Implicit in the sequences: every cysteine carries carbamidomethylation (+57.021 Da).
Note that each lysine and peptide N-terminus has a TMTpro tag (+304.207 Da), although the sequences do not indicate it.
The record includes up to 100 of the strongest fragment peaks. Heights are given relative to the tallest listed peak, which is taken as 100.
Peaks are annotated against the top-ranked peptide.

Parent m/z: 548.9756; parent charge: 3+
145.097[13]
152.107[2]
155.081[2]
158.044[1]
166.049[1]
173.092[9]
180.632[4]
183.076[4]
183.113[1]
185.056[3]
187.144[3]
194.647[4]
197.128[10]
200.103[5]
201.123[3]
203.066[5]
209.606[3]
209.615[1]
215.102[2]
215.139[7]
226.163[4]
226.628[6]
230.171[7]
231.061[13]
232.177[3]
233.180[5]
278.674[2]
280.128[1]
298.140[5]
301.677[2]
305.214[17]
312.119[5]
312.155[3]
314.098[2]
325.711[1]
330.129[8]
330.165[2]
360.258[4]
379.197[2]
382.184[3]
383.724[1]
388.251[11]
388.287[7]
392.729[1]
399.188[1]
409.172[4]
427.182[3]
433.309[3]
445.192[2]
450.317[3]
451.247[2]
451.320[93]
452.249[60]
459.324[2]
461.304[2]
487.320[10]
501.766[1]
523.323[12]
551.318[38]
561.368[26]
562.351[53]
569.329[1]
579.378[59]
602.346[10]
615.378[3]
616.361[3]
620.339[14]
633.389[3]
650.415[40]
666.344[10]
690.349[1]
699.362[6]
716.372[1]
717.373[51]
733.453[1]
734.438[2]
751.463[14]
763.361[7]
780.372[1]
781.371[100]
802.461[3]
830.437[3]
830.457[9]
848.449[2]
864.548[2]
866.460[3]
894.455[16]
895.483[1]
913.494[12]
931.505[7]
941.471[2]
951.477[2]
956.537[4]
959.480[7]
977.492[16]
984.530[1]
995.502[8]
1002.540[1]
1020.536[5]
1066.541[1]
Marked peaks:
* 145.097 = internal TA-CO
* 155.081 = internal TA-H2O
* 173.092 = internal TA
* 187.144 = internal LT-CO
* 197.128 = internal LT-H2O
* 200.103 = internal AQ
* 203.066 = internal N(deam)D-CO
* 215.102 = internal VN(deam)
* 215.139 = internal LT
* 226.163 = y1^2
* 231.061 = internal N(deam)D
* 305.214 = intact tag
* 312.155 = internal DLT-H2O
* 325.711 = y3^2
* 330.129 = internal VN(deam)D
* 330.165 = internal DLT
* 433.309 = y1-H2O
* 445.192 = internal N(deam)DLT
* 451.320 = y1
* 452.249 = b1
* 487.320 = b2-CH4SO
* 523.323 = a2
* 551.318 = b2
* 561.368 = y2-H2O
* 562.351 = y2-NH3
* 579.378 = y2
* 602.346 = b3-CH4SO
* 633.389 = y3-NH3
* 650.415 = y3
* 666.344 = b3
* 717.373 = b4-CH4SO
* 733.453 = y4-H2O
* 734.438 = y4-NH3
* 751.463 = y4
* 763.361 = b4-H2O
* 781.371 = b4
* 830.457 = b5-CH4SO
* 864.548 = y5
* 866.460 = a5
* 894.455 = b5
* 931.505 = b6-CH4SO
* 977.492 = b6-H2O
* 995.502 = b6
* 1002.540 = b7-CH4SO
* 1066.541 = b7
Plausible peptides:
* M(ox)VN(deam)DLTAQK | secure, 99%
Chemical formula: C58[13C]14H123N13[15N]4O23S | Bonds covered: 8 of 8 | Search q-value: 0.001 | From protein: Myosin heavy chain, cardiac muscle isoform isoform X3 (LOC103050634, A0A9F2QWV4) | Protein's organism: Python bivittatus | Measured neutral mass: 1643.905 Da | Residues whose order the peaks leave open: none

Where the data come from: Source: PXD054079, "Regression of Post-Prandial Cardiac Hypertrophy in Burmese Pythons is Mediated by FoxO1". Derived from Python bivittatus. Recorded for this sample: material: heart ventricle tissue; mixed: pooled feeding timepoints (TMT multiplex). The digest was prepared with trypsin. Measured on Q Exactive HF-X. The software merged each recognised isotope cluster into one peak at charge 1.